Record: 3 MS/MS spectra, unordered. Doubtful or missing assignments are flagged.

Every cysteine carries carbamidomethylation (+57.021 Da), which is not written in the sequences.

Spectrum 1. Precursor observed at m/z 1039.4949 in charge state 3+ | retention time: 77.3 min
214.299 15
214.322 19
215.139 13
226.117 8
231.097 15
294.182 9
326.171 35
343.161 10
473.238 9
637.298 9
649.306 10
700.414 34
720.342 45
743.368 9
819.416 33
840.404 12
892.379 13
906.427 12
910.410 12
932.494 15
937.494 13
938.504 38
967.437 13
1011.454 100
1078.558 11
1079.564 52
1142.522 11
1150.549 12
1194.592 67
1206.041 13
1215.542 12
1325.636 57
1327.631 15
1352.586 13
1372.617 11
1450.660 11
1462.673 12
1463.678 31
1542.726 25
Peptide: LTPVEFEKDDDTNFHMDFIVACSNLR with an M+3 precursor (prob. 50%); or LTPVEFEKDDDTN[+0.9840]FHMDFIVACSNLR with an M+2 precursor (prob. 40%)
Deamidation and a 13C precursor both add about 1 Da.
Source protein: E1 ubiquitin-activating enzyme (DPMN_121144, A0A9D4JP70)
Protein positions: 839-864
Fragment assignments (first sequence):
m/z 649.306: y5
m/z 720.342: y6
m/z 819.416: y7
m/z 932.494: y8
m/z 1079.564: y9
m/z 1194.592: y10
m/z 1325.636: y11
m/z 1462.673: y12
m/z 215.139: b2
m/z 294.182: b3-H2O
m/z 1372.617: b12-H2O
m/z 326.171: internal PVE
m/z 473.238: internal PVEF
m/z 1463.678: y12 isotope

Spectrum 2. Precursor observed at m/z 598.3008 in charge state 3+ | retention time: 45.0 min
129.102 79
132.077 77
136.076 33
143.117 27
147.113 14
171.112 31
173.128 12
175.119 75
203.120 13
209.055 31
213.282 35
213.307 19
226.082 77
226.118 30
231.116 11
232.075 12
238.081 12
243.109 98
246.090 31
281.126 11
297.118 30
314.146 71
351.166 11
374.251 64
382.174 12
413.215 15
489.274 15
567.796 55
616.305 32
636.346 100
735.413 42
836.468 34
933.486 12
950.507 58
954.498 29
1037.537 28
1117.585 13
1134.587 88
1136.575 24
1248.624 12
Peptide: NQAVMNPSNTVFDAKR with an M+1 precursor (prob. 99%)
Molecular formula: C75H122N24O25S
Monoisotopic mass: 1790.8734 Da
Explained intensity: 69%
Source protein: Heat shock protein 70 (DPMN_108424, A0A9D4K8H8)
Protein positions: 54-69
Stretches of unproven order: N1-Q2, A14-K15
Fragment assignments:
m/z 175.119: y1
m/z 374.251: y3
m/z 489.274: y4
m/z 636.346: y5
m/z 735.413: y6
m/z 836.468: y7
m/z 950.507: y8
m/z 1037.537: y9
m/z 1134.587: y10
m/z 567.796: y10^2
m/z 1248.624: y11
m/z 243.109: b2
m/z 314.146: b3
m/z 413.215: b4
m/z 933.486: y8-NH3
m/z 616.305: y11-NH3^2
m/z 226.082: b2-NH3
m/z 297.118: b3-NH3
m/z 143.117: internal AV-CO
m/z 171.112: internal AV
m/z 203.120: internal VM-CO
m/z 231.116: internal VM
m/z 246.090: internal MN

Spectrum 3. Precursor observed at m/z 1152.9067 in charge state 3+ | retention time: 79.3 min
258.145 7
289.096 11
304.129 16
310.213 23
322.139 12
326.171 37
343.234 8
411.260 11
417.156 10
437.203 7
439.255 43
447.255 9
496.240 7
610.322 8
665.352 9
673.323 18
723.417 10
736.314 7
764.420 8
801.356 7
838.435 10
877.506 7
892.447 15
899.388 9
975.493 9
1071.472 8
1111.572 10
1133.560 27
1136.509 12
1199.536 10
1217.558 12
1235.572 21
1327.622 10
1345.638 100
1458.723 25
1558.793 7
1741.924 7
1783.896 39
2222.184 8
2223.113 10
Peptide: YASICQQN[+0.9840]GLVPIVEPEVLPDGTHDLYTAQK (prob. 75%); or YASICQ[+0.9840]QNGLVPIVEPEVLPDGTHDLYTAQK (prob. 5%); or YASICQQ[+0.9840]NGLVPIVEPEVLPDGTHDLYTAQK (prob. 5%)
The site of the modification is ambiguous.
Source protein: Fructose-bisphosphate aldolase (DPMN_014978, A0A9D4NAD7)
Protein positions: 47-77
Fragment assignments (first sequence):
m/z 447.255: y4
m/z 610.322: y5
m/z 838.435: y7
m/z 975.493: y8
m/z 1133.560: y10
m/z 1345.638: y12
m/z 673.323: y12^2
m/z 1458.723: y13
m/z 1783.896: y16
m/z 892.447: y16^2
m/z 1111.572: y20^2
m/z 322.139: b3
m/z 1136.509: b10
m/z 1235.572: b11
m/z 258.145: y2-NH3
m/z 1327.622: y12-H2O
m/z 304.129: b3-H2O
m/z 1217.558: b11-H2O
m/z 289.096: internal CQ
m/z 310.213: internal LVP
m/z 326.171: internal VEP
m/z 417.156: internal CQQ
m/z 439.255: internal PIVE
m/z 665.352: internal PIVEPE

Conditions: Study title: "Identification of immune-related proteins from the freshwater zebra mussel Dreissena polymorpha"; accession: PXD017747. The biological material was derived from Dreissena polymorpha. The study looks for immune proteins of the zebra mussel Dreissena polymorpha by exposing pooled hemolymph ex vivo for 4 h to the protozoan Cryptosporidium parvum or to RNA poly I:C (a virus mimic), against unexposed controls. Hemocytes and plasma were analysed separately by label-free shotgun proteomics, with five replicates per condition and compartment. Enzyme used for proteolysis: trypsin. Instrument: Q Exactive HF.